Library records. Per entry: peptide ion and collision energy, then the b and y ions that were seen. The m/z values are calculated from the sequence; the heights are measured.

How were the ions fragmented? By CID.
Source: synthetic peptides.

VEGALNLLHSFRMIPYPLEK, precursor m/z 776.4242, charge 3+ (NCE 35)
229.118 2 b2+
276.155 3 y2+
286.140 4 b3+
325.181 2 y5++
357.177 6 b4+
389.239 2 y3+
430.250 1 y7++
470.261 4 b5+
474.269 4 b9++
486.292 7 y4+
573.821 6 y9++
584.304 3 b6+
591.319 1 b11++
647.355 6 y10++
649.356 4 y5+
669.370 6 b12++
690.871 30 y11++
697.388 7 b7+
746.408 24 y6+
759.400 40 y12++
791.432 13 b14++
810.472 2 b8+
815.942 23 y13++
839.958 4 b15++
859.492 5 y7+
872.484 16 y14++
921.490 17 b16++
929.506 49 y15++
947.531 9 b9+
970.017 2 b17++
986.048 32 y16++
990.533 7 y8+
1021.566 8 y17++
1026.559 13 b18++
1034.563 11 b10+
1050.077 100 y18++
1091.080 15 b19++
1114.598 12 y19++
1146.634 1 y9+
1181.631 3 b11+
1293.702 1 y10+
1337.732 1 b12+
1380.734 1 y11+
1517.793 1 y12+
1581.857 2 b14+
1630.877 1 y13+

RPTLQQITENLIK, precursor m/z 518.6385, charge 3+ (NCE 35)
147.113 1 y1+
187.144 1 y3++
244.166 1 y4++
254.161 6 b2+
260.197 5 y2+
298.679 19 b5++
355.209 2 b3+
359.211 12 y6++
362.709 47 b6++
373.281 1 y3+
415.753 9 y7++
419.251 92 b7++
468.293 10 b4+
469.775 29 b8++
479.782 14 y8++
487.324 5 y4+
534.296 4 b9++
543.811 3 y9++
591.317 3 b10++
596.352 13 b5+
600.353 1 y10++
616.366 15 y5+
647.859 25 b11++
650.877 2 y11++
699.404 2 y12++
704.401 44 b12++
717.414 100 y6+
724.410 24 b6+
830.498 20 y7+
837.494 5 b7+
938.542 1 b8+
958.557 7 y8+
1067.584 1 b9+
1086.615 1 y9+
1181.627 1 b10+
1294.711 1 b11+

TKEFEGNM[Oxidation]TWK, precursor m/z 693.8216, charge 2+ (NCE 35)
230.150 17 b2+
333.192 7 y2+
348.163 1 y5++
359.193 26 b3+
434.240 9 y3+
441.195 1 y7++
477.205 2 b8++
506.261 16 b4+
527.729 1 b9++
579.250 1 y9++
581.275 7 y4+
620.769 4 b10++
635.304 30 b5+
643.298 18 y10++
695.318 1 y5+
752.340 70 y6+
806.368 3 b7+
881.382 41 y7+
953.403 4 b8+
1028.451 76 y8+
1054.451 7 b9+
1157.493 100 y9+
1240.530 15 b10+
1285.588 1 y10+